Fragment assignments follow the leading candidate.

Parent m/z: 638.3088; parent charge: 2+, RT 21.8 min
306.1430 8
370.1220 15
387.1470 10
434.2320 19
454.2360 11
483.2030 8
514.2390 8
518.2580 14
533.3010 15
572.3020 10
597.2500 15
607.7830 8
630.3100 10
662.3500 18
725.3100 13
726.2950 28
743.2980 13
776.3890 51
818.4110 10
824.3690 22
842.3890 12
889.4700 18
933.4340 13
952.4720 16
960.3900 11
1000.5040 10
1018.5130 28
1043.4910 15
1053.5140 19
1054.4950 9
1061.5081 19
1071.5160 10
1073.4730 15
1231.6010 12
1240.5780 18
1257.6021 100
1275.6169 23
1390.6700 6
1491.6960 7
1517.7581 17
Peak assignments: 306.1430 -> y2, 370.1220 -> b3-NH3, 387.1470 -> b3, 434.2320 -> y3, 483.2030 -> b4-NH3, 533.3010 -> y4, 597.2500 -> b5-NH3, 662.3500 -> y5, 725.3100 -> b6-H2O, 726.2950 -> b6-NH3, 743.2980 -> b6, 776.3890 -> y6, 824.3690 -> b7-H2O, 842.3890 -> b7, 889.4700 -> y7, 952.4720 -> b8-H2O, 1000.5040 -> y8-H2O, 1018.5130 -> y8, 1053.5140 -> b9-H2O, 1054.4950 -> b9-NH3, 1071.5160 -> b9, 1275.6169 -> p
Candidates:
* QEEINEVKTW (prob. 99%)
PTMs: none
Molecular formula: C56H86N14O20
Explained intensity: 56%
Backbone bonds with an ion: 8 of 9
Protein: Inhibitor of nuclear factor kappa-B kinase-interacting protein (IKBIP, Q70UQ0)
Protein positions: 123-132
Protein's organism: Homo sapiens
Measured neutral mass: 1274.603 Da

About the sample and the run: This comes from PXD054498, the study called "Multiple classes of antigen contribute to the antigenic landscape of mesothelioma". In terms of species, the sample is from Homo sapiens. The sample: material: pleural effusion cells; clinical group: epithelioid malignant pleural mesothelioma; extract: HLA class I peptides (W6/32 immunoprecipitation). These peptides were analyzed without prior protease digestion. The instrument in this experiment was Bruker Daltonics timsTOF series.